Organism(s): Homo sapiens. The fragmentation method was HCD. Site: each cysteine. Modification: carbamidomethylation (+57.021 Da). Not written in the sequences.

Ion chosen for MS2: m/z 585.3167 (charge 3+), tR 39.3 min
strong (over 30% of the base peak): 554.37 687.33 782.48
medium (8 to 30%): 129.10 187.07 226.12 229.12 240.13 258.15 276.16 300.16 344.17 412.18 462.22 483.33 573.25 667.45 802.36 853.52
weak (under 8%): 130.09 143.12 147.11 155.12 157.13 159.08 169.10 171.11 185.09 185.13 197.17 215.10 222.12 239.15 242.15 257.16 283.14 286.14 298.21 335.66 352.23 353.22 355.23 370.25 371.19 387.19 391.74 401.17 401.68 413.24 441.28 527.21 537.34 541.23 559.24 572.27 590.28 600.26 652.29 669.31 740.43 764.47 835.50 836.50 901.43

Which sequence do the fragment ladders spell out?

The precursor ion (m/z 585.3167, charge 3+) has a neutral mass of 1752.928 Da.

y-ion ladder, read starting at the C-terminus, from H2O plus a proton (19.018):
y1 147.11: +128.09 = K
y2 276.16: +129.05 = E
y? 462.22: +186.06 = possibly W, or A + D, or E + G (order not shown)
y? 590.28: +128.06 = Q
y? 687.33: +97.05 = P
y? 802.36: +115.03 = D
y? 901.43: +99.07 = V
The whole peptide (MH+) lies 852.51 above the last y ion, matching a gap (residues unknown)

Here is the b series, read from the N-terminus and starting from a proton (1.007):
b2 257.16: +256.15 = possibly K + Q (order not shown)
b3 370.25: +113.09 = L/I
b4 483.33: +113.08 = L/I
b5 554.37: +71.04 = A
b6 667.45: +113.08 = L/I
b7 782.48: +115.03 = D
b8 853.52: +71.04 = A

Result: <gap 256.15>LLALDAVDPQ<gap 186.06>EK, incomplete where a mass is shown. I and L are not distinguished.

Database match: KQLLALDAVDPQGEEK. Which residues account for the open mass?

256.15 = KQ (calculated 256.154)
186.06 = GE (calculated 186.064)
Calculated mass 1752.926 Da; observed 1752.928 Da.

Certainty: 0.99
Marked peaks:
ion	m/z
y1-H2O	129.10
y1-NH3	130.09
internal-AV-CO	143.12
y1	147.11
internal-LA-CO	157.13
internal-DA-CO	159.08
internal-AV	171.11
internal-LA	185.13
internal-DA	187.07
internal-VD	215.10
internal-PQ	226.12
internal-LD	229.12
b2-H2O	239.15
b2-NH3	240.13
internal-QL	242.15
b2	257.16
y2-H2O	258.15
y2	276.16
internal-PQG	283.14
internal-DAV	286.14
internal-LLA	298.21
internal-ALD	300.16
y6-NH3²⁺	335.66
y6²⁺	344.17
b3-H2O	352.23
b3-NH3	353.22
internal-QLL	355.23
b3	370.25
internal-ALDA	371.19
y3-H2O	387.19
b7²⁺	391.74
internal-DAVD	401.17
y7²⁺	401.68
internal-PQGE	412.18
internal-LALD	413.24
y4	462.22
b4	483.33
b5-NH3	537.34
internal-PQGEE	541.23
b5	554.37
y5-H2O	572.27
y5-NH3	573.25
y5	590.28
b6	667.45
y6	687.33
b7-H2O	764.47
b7	782.48
y7	802.36
b8-H2O	835.50
b8	853.52
y8	901.43